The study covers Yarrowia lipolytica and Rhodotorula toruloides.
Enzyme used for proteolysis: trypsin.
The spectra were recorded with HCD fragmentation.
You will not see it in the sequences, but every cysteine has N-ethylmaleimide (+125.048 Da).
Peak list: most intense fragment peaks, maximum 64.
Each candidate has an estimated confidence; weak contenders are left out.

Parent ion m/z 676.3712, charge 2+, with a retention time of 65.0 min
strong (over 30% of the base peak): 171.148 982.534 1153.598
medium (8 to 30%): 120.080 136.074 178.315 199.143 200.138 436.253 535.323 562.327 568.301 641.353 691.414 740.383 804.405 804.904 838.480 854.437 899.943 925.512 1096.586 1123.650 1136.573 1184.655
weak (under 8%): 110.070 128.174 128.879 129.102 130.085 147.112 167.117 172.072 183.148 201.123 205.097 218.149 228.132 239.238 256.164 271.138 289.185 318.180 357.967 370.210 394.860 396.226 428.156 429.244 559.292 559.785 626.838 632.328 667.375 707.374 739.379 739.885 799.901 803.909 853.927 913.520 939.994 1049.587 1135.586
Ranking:
1. VVGNGSFGVVFAAK 0.99
Precursor error: -1.3 ppm | Share of listed intensity explained: 63% | Bonds covered: 12 of 13 | Measured neutral mass: 1350.728 Da
Fragment assignments:
1153.598 → y12
171.148 → a2
982.534 → y10
199.143 → b2
838.480 → y8
691.414 → y7
925.512 → y9
1136.573 → y12-NH3
535.323 → y5
200.138 → y2-H2O
436.253 → y4
120.080 → immonium F
1096.586 → y11
568.301 → y12-H2O 2+
256.164 → b3
626.838 → y13 2+
147.112 → y1
218.149 → y2
1135.586 → y12-H2O
289.185 → y3
318.180 → int VFA
205.097 → int FG
201.123 → y2-NH3
129.102 → y1-H2O
172.072 → int GN
271.138 → int VGN
370.210 → b4
130.085 → y1-NH3